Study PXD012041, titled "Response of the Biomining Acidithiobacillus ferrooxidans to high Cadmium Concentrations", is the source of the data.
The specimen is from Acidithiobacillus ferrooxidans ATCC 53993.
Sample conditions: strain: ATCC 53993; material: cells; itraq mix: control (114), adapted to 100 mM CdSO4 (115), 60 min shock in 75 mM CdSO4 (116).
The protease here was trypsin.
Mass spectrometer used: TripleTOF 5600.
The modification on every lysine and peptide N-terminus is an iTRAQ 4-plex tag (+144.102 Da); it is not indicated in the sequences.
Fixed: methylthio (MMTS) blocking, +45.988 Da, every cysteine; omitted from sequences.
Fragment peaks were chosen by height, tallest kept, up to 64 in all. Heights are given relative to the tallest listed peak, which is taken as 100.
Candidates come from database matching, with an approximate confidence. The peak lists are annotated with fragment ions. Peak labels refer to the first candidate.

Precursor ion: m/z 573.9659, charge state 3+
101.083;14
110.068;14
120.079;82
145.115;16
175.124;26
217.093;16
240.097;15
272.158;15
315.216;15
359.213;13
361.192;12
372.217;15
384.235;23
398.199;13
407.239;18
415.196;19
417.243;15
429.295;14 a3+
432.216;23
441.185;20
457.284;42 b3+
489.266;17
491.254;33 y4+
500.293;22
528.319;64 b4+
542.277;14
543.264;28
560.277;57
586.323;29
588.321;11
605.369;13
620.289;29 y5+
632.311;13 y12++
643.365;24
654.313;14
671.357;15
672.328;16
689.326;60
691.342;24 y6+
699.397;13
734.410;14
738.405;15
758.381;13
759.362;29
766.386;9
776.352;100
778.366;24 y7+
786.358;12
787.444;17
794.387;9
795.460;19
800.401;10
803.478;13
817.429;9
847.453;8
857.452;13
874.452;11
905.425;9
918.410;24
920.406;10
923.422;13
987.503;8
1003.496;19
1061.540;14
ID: IAQAPLGM(+15.99)SAESTQR
Confidence in the match: highly likely, 90%
Alternatives: nothing close
Modifications: oxidation on M8
Calculated mass: 1718.8743 Da
Error: +0.9 ppm
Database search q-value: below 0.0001
Source protein: fructose-bisphosphate aldolase (DN052_00420, A0A2W1K4J9)
Location: 4-18
Species: Acidithiobacillus ferrooxidans